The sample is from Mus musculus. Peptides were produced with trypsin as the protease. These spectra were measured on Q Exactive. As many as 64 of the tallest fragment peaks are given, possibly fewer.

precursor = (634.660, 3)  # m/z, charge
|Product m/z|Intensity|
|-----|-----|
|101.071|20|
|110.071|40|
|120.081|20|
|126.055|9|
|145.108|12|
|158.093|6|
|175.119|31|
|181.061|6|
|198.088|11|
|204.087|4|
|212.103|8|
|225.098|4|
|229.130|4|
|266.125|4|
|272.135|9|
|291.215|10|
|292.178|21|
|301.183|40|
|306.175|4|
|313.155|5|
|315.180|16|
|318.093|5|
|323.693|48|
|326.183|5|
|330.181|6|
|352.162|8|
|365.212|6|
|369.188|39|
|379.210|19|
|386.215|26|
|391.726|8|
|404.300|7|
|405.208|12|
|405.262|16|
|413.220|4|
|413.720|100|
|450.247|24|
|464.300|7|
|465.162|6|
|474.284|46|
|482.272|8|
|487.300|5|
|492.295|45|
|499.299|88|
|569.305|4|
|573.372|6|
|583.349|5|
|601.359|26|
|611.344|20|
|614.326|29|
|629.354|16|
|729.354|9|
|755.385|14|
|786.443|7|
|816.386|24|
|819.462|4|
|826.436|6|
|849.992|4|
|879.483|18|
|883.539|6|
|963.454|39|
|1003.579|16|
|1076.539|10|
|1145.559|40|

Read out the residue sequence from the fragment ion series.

Neutral mass 1900.958 Da (precursor m/z 634.660, 3+).

The y series goes from the C-terminus, and its starting value is water plus a proton (19.018):
y1 175.119: +156.101 = R
y3 386.215: +211.096 = a gap (could be N + P, in either order)
y4 499.299: +113.084 = L/I
y5 614.326: +115.027 = D
y6 729.354: +115.028 = D
y7 816.386: +87.032 = S
y8 963.454: +147.068 = F
y9 1076.539: +113.085 = L/I
y10 1145.559: +69.020 = S(-18.01)
From the last y ion up to MH+: 756.41 = residues left unassigned

Stepping through the b ions from the N-terminus, beginning from a proton (1.007):
b1 292.178: +291.171 = F with the terminal +144.10
b2 405.262: +113.084 = L/I
b3 492.295: +87.033 = S
b4 629.354: +137.059 = H
b(n) 826.436: +197.082 = residues left unassigned

Across the two ladders, b 629.354 to the complement of y 1145.559: 128.06 = Q

The steps fix (+144.10)-FLSHQS(-18.01)LFSDDL(211.096 Da)R, where a mass stands for residues that they leave open. I and L are not distinguished.

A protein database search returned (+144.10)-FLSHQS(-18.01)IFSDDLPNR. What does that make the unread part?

The gap of 211.096 is PN, calculated 211.096.
Calculated mass 1900.955 Da; observed 1900.958 Da.

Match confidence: probable, 90%
Interpreted peaks: 413.72 b6²⁺, 499.30 y4, 474.28 b3-H2O, 492.30 b3, 110.07 imm(H), 1145.56 y10, 369.19 y3-NH3, 963.45 y8, 175.12 y1, 614.33 y5, 601.36 a4, 386.22 y3, 816.39 y7, 292.18 b1, 101.07 imm(Q), 120.08 imm(F), 611.34 b4-H2O, 379.21 b5²⁺, 405.26 b2, 629.35 b4, 315.18 b4²⁺, 145.11 whole tag, 405.21 b6-NH3²⁺, 198.09 internal QS(-18.01), 1076.54 y9, 729.35 y6, 272.14 y2-NH3, 212.10 internal PN, 482.27 y4-NH3, 464.30 a3, 826.44 b6, 465.16 internal FSDD, 330.18 internal S(-18.01)IF, 158.09 y1-NH3, 318.09 internal SDD, 306.18 b4-H2O²⁺, 266.13 internal HQ, 225.10 internal SH